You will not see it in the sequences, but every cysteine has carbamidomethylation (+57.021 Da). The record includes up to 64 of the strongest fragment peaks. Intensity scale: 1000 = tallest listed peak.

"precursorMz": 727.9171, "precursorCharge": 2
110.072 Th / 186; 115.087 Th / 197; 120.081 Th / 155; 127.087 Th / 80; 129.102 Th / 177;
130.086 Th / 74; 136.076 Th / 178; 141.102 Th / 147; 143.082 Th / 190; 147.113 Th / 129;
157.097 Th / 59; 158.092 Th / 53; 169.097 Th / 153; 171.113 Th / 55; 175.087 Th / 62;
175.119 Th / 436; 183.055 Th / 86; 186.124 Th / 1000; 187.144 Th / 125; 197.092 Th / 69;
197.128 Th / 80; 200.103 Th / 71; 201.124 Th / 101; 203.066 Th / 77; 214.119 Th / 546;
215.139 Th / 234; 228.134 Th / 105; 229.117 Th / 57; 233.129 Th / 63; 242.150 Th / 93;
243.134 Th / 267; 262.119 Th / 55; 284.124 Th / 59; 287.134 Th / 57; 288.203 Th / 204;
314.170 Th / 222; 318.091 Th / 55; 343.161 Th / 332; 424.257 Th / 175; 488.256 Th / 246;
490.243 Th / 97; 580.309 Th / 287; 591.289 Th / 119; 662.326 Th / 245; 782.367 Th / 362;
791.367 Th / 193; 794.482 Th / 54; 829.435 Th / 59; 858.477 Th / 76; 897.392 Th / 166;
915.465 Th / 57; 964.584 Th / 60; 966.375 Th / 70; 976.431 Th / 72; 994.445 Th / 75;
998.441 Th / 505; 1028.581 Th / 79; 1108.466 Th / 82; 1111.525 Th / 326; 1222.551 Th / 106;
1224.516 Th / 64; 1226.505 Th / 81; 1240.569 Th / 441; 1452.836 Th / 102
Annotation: 129.102: y1-H2O, 130.086: y1-NH3, 147.113: y1, 215.139: a2, 243.134: b2, 314.170: b3, 424.257: y4-CH4SO, 488.256: y4, 794.482: y7-CH4SO, 858.477: y7, 964.584: y9-CH4SO, 1028.581: y9
Candidates, best first: {"LEALGILEKPPM[Oxidation]K": 0.90}
Theoretical neutral mass: 1453.8214 Da | Mass error: -1.2 ppm | Intensity explained: 17% | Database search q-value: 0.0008

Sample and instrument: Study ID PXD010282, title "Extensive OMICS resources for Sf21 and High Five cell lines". The study covers Spodoptera frugiperda and Trichoplusia ni. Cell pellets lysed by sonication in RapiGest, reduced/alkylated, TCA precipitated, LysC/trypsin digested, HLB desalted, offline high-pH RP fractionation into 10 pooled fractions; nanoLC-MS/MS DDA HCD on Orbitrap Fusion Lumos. The digesting enzyme was trypsin. Fragment m/z values are singly charged equivalents where a charge could be assigned, and as recorded otherwise.